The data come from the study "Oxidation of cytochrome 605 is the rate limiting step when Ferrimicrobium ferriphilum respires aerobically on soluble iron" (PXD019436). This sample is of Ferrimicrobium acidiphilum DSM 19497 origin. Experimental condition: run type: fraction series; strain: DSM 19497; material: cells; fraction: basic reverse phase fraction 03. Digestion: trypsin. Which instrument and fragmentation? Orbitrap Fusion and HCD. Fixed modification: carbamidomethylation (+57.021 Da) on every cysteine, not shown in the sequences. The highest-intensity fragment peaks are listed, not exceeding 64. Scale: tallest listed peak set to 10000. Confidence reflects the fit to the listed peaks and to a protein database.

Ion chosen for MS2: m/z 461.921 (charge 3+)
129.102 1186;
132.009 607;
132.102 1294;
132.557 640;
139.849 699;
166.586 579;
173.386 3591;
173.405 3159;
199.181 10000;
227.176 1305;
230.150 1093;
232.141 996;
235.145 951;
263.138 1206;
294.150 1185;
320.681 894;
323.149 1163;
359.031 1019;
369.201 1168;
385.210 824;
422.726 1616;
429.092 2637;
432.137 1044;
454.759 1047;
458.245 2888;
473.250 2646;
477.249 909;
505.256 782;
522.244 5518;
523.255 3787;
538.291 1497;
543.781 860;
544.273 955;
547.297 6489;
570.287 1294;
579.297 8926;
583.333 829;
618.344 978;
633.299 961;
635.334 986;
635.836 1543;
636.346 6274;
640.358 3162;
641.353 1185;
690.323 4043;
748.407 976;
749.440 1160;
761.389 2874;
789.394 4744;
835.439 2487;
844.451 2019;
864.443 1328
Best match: LIAGGHSLLPMM[Oxidation]K - 0.85 / LIAGGHSLLPM[Oxidation]MK - 0.15
Modifications: oxidation on M12; Theoretical neutral mass: 1382.7414 Da; Explained intensity: 50%; Protein: Carbon monoxide dehydrogenase medium chain (cutM2, A0A0D8FV11); Organism: Ferrimicrobium acidiphilum; Observed mass: 1382.741 Da
Assigned peaks for the first candidate:
* 129.102 = y1-H2O
* 199.181 = a2
* 227.176 = b2
* 230.150 = y2-CH4SO
* 294.150 = y2
* 323.149 = internal AGGH
* 458.245 = y4-CH4SO
* 522.244 = y4
* 543.781 = y10++
* 547.297 = y11-CH4SO++
* 570.287 = y11-H2O++
* 579.297 = y11++
* 618.344 = b7-H2O
* 635.334 = y5
* 635.836 = y12++
* 636.346 = b7
* 748.407 = y6
* 749.440 = b8
* 835.439 = y7